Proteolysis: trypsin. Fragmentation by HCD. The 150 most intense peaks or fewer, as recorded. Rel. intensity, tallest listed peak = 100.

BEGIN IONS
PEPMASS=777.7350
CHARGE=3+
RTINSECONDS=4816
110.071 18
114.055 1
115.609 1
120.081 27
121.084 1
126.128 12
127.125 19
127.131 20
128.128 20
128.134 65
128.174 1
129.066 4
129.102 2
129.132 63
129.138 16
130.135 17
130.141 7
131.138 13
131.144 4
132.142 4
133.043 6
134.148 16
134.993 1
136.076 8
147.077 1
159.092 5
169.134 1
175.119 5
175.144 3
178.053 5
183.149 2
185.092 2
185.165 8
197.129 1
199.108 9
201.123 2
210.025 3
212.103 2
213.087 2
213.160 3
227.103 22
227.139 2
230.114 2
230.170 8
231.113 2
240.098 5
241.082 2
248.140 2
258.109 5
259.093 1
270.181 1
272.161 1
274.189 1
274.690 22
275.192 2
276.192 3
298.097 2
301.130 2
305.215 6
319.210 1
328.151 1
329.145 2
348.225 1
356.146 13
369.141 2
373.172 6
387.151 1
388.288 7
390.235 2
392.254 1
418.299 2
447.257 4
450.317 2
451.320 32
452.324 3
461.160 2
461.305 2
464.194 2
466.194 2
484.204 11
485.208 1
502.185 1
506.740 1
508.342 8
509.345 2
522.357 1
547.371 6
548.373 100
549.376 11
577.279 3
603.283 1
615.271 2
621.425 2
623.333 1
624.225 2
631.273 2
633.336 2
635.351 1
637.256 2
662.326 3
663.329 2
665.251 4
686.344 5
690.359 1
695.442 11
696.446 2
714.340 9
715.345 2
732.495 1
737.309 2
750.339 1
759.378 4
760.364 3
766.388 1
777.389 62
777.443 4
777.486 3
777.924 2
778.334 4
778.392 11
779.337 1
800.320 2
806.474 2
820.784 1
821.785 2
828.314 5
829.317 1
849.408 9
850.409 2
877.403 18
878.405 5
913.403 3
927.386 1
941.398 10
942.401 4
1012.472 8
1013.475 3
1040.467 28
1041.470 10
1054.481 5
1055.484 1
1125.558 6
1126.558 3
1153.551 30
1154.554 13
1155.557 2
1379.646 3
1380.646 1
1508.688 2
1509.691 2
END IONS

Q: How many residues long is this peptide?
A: It has 16 residues.

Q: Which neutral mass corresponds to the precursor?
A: A neutral mass of 2330.183 Da follows from (m/z − 1.00728) × 3.

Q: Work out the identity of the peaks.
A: 451.32 (y1 +K[TMTpro]); 548.37 (y2 +P); 274.69 (y2++); 695.44 (y3 +F); 348.23 (y3++); 213.16 (b2 +VL); 270.18 (b3 +G); 577.28 (b5 +FC[Carbamidomethyl]); 714.34 (b6 +H); 877.40 (b7 +Y); 1040.47 (b8 +Y); 1153.55 (b9 +L); 1379.65 (b11 +PE); 1508.69 (b12 +E); 806.47 (y4-NH3); 185.17 (a2); 686.34 (a6); 849.41 (a7); 1012.47 (a8); 1125.56 (a9); 199.11 (int PE-CO); 227.10 (int PE); 230.11 (int EQ-CO); 240.10 (int EQ-H2O); 241.08 (int EE-H2O); 258.11 (int EQ); 259.09 (int EE); 298.10 (int C[Carbamidomethyl]H); 301.13 (int HY); 356.15 (int PEE); 369.14 (int EEQ-H2O); 387.15 (int EEQ); 461.16 (int C[Carbamidomethyl]HY); 464.19 (int HYY); 484.20 (int PEEQ); 502.19 (int GFC[Carbamidomethyl]H); 624.23 (int C[Carbamidomethyl]HYY); 631.27 (int PEEQF); 110.07 (imm H); 120.08 (imm F); 133.04 (imm C(cam)); 136.08 (imm Y); 305.22 (cleaved tag); 126.13 (reporter); 127.13 (reporter); 127.13 (reporter); 128.13 (reporter); 128.13 (reporter); 129.13 (reporter); 129.14 (reporter); 130.14 (reporter); 130.14 (reporter); 131.14 (reporter); 131.14 (reporter); 132.14 (reporter); 134.15 (reporter); 121.08 (imm F isotope); 275.19 (y2++ isotope); 452.32 (y1 isotope); 485.21 (int PEEQ isotope); 549.38 (y2 isotope); 696.45 (y3 isotope); 715.35 (b6 isotope); 850.41 (a7 isotope); 878.41 (b7 isotope); 1013.48 (a8 isotope); 1041.47 (b8 isotope); 1126.56 (a9 isotope); 1154.55 (b9 isotope); 1155.56 (b9 2nd isotope); 1380.65 (b11 isotope); 1509.69 (b12 isotope)

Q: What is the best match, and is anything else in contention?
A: VLGFC[Carbamidomethyl]HYYLPEEQFPK[TMTpro], probability 0.99

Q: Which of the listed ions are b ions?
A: b2, b3, b5, b6, b7, b8, b9, b11 and b12.

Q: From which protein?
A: Sodium/potassium-transporting ATPase subunit alpha-3 (Atp1a3, Q6PIC6, Mus musculus), residues 542 to 557.

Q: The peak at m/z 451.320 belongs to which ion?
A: That's y1 at m/z 451.320, in other words the last residue (K), charge 1+.